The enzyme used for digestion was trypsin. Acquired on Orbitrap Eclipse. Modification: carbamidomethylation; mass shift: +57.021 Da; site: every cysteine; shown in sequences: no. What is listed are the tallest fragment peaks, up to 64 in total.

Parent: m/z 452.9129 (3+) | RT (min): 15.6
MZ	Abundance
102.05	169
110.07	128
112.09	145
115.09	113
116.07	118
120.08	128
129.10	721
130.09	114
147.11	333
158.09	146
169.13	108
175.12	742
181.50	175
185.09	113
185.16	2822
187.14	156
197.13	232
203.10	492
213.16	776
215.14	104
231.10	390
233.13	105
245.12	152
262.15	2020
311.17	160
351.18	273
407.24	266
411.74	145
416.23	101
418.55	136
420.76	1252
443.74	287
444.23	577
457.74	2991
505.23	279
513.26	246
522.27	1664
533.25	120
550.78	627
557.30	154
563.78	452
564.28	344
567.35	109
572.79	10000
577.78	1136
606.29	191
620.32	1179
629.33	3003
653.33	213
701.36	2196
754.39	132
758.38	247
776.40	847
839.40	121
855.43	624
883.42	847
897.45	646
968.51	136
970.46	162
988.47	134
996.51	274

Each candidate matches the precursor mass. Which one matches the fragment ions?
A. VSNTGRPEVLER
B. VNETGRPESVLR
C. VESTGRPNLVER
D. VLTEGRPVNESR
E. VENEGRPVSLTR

D: VLTEGRPVNESR.

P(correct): 0.99
Fragment annotation:
102.05: imm E
112.09: imm R-NH3
158.09: y1-NH3
169.13: PV-CO internal
175.12: y1
185.16: a2
187.14: LT-CO internal
197.13: PV internal
203.10: TE-CO internal
213.16: b2
215.14: LT internal
231.10: TE internal
245.12: y2-NH3
262.15: y2
311.17: PVN internal
351.18: y6(2+)
457.74: y8(2+)
505.23: y4
513.26: y9-H2O(2+)
522.27: y9(2+)
563.78: y10-H2O(2+)
564.28: y10-NH3(2+)
572.79: y10(2+)
620.32: y11-H2O(2+)
629.33: y11(2+)
701.36: y6
897.45: y8-NH3